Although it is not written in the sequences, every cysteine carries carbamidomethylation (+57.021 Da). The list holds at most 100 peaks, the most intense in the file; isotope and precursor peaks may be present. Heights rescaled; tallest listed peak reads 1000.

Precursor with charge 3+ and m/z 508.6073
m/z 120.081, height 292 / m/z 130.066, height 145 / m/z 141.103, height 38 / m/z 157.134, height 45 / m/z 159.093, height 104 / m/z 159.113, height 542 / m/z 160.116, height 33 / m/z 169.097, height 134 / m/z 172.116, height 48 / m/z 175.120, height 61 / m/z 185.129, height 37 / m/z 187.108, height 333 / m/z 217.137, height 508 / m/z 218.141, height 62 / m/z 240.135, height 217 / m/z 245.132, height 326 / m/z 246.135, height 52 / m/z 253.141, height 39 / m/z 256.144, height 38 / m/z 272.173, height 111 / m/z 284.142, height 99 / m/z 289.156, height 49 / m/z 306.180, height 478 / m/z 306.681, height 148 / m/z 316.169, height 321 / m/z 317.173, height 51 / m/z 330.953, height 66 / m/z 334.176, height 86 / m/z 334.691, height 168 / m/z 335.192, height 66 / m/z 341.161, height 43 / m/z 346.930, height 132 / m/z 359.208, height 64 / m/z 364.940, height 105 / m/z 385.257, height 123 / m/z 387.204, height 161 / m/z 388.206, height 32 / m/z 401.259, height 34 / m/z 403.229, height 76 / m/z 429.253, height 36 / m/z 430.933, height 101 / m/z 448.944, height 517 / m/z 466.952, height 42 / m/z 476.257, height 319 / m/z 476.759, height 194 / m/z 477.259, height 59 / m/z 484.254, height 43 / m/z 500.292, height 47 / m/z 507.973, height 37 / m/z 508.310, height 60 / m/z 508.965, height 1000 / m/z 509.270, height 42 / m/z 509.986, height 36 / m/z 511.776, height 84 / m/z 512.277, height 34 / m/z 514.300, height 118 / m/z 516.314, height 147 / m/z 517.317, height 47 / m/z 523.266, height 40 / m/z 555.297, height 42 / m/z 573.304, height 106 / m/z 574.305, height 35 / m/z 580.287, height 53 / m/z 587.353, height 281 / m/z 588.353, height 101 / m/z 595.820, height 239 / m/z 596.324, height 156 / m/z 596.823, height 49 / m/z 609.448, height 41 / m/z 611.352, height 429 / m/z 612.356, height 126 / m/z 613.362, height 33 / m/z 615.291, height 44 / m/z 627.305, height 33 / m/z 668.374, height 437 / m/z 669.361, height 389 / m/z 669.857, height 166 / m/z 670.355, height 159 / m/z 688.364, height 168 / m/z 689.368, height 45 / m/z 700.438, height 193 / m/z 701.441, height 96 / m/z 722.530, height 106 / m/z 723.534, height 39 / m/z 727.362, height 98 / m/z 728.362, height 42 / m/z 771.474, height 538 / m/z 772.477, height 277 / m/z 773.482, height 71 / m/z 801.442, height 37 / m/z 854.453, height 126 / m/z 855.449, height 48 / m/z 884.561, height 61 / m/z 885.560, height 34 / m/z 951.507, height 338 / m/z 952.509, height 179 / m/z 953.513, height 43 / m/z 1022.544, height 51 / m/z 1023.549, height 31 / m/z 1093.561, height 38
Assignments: 175.120: y1 | 272.173: y2 | 385.257: y3 | 514.300: y4 | 611.352: y5 | 306.180: y5^2 | 668.374: y6 | 334.691: y6^2 | 854.453: y7 | 951.507: y8 | 476.257: y8^2 | 1022.544: y9 | 511.776: y9^2 | 595.820: y11^2 | 669.361: y12^2 | 187.108: b2 | 334.176: b3 | 573.304: b6 | 169.097: b2-H2O | 316.169: b3-H2O | 484.254: b5-H2O | 555.297: b6-H2O | 159.113: a2 | 240.135: internal PAA | 256.144: internal PW-CO | 284.142: internal PW | 341.161: internal PWG | 387.204: internal FPAA | 523.266: internal PAAPW | 580.287: internal PAAPWG | 120.081: Imm-F | 159.093: Imm-W | 160.116: a2 13C | 306.681: y5^2 13C | 317.173: b3-H2O 13C | 335.192: y6^2 13C | 388.206: internal FPAA 13C | 476.759: y8^2 13C | 477.259: y8^2 13C2 | 512.277: y9^2 13C | 574.305: b6 13C | 596.324: y11^2 13C | 596.823: y11^2 13C2 | 612.356: y5 13C | 613.362: y5 13C2 | 669.857: y12^2 13C | 670.355: y12^2 13C2 | 855.449: y7 13C | 952.509: y8 13C | 953.513: y8 13C2 | 1023.549: y9 13C
Proposed sequence: SVFPAAPWGPELPR (secure)
Elemental formula: C73H106N18O18
Precursor error: +4.5 ppm
Neutral mass: 1522.800 Da
Order not shown by the fragments: S1-V2, P4-A5

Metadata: The analysed material came from Homo sapiens. Method used for fragmentation: HCD.